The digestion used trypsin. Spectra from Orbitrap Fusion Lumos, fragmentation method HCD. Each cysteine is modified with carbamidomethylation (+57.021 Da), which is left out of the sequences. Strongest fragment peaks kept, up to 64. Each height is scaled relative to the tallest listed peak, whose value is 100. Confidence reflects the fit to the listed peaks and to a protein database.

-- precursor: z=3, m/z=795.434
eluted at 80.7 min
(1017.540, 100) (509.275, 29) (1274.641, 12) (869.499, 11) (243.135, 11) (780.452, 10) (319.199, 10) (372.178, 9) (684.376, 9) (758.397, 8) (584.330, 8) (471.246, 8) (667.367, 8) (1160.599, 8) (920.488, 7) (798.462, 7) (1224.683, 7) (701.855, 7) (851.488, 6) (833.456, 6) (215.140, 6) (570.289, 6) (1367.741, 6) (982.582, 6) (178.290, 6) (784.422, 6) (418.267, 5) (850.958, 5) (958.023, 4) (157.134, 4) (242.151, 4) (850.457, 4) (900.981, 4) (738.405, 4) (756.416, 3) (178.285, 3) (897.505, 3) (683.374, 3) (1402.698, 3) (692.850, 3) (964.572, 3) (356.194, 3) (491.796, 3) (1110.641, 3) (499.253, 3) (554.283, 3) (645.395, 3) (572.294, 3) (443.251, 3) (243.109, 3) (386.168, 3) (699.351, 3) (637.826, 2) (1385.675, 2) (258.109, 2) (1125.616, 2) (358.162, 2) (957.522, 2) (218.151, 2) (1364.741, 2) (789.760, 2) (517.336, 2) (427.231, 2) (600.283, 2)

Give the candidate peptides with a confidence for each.
IEEVLTLALQNE[Methyl]PSGMQVVTAK
Match confidence: 90%
Alternatives: none close

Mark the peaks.
218.151 y2, 319.199 y3, 418.267 y4, 517.336 y5, 645.395 y6, 833.456 y8, 920.488 y9, 1017.540 y10, 509.275 y10²⁺, 1160.599 y11, 1274.641 y12, 637.826 y12²⁺, 1402.698 y13, 701.855 y13²⁺, 758.397 y14²⁺, 850.457 y16²⁺, 900.981 y17²⁺, 957.522 y18²⁺, 243.135 b2, 372.178 b3, 471.246 b4, 584.330 b5, 798.462 b7, 869.499 b8, 982.582 b9, 1110.641 b10, 1224.683 b11, 1367.741 b12, 572.294 y11-NH3²⁺, 1385.675 y13-NH3, 692.850 y13-H2O²⁺, 667.367 b6-H2O, 780.452 b7-H2O, 851.488 b8-H2O, 964.572 b9-H2O, 215.140 a2, 443.251 a4, 789.760 prec-NH3³⁺, 242.151 int. LQ, 243.109 int. QN, 258.109 int. NE[Methyl], 356.194 int. LQN, 358.162 int. EEV, 386.168 int. QNE[Methyl], 427.231 int. ALQN, 499.253 int. LQNE[Methyl], 600.283 int. PSGMQV, 850.958 y16²⁺ 13C, 958.023 y18²⁺ 13C

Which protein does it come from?
Lon protease (lon, P0A9M0), residues 763 to 784.

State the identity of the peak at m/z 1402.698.
m/z 1402.698, ion y13, the last 13 residues (QNEPSGMQVVTAK), charge 1+.